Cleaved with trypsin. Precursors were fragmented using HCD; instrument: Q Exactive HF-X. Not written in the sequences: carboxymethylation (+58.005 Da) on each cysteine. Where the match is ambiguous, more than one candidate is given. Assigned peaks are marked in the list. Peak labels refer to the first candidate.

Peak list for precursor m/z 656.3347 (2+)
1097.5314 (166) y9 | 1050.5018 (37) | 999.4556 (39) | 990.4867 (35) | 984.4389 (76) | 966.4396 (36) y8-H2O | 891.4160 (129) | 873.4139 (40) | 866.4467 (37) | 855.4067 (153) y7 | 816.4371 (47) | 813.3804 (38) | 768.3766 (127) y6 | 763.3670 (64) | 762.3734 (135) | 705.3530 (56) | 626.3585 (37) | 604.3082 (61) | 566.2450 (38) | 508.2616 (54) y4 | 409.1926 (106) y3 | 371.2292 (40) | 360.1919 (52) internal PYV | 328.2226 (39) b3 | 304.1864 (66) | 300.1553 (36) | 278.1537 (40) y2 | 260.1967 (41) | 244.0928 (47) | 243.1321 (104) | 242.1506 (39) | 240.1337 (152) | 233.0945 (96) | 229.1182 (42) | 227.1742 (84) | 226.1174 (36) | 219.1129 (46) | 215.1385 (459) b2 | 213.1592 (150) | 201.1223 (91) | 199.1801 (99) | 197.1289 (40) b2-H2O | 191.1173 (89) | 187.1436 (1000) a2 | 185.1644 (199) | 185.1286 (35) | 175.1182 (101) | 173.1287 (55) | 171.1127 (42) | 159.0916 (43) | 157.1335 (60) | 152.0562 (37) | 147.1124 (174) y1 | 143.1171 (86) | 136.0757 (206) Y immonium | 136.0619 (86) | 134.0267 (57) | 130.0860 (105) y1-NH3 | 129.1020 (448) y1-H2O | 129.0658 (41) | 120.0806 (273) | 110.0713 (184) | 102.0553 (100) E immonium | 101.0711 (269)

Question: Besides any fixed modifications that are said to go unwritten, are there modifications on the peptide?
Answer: No reportable modification.

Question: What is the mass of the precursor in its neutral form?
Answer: 1310.655 Da, from (m/z − 1.00728) × 2.

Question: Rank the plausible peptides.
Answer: TILESPYVMMK
Estimated confidence: secure, 99%
Runners-up: none

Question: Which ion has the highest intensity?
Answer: That peak, m/z 187.1436, is a2: the first 2 residues (TI), charge 1+, minus CO.

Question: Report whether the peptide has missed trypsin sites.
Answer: None were missed.

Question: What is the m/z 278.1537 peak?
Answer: m/z 278.1537 is y2: the last 2 residues (MK), charge 1+.

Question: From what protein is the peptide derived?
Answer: Glutamate receptor 2 (Gria2, P23819, Mus musculus), residues 420 to 430; the same sequence is also encoded elsewhere (other genes: 1).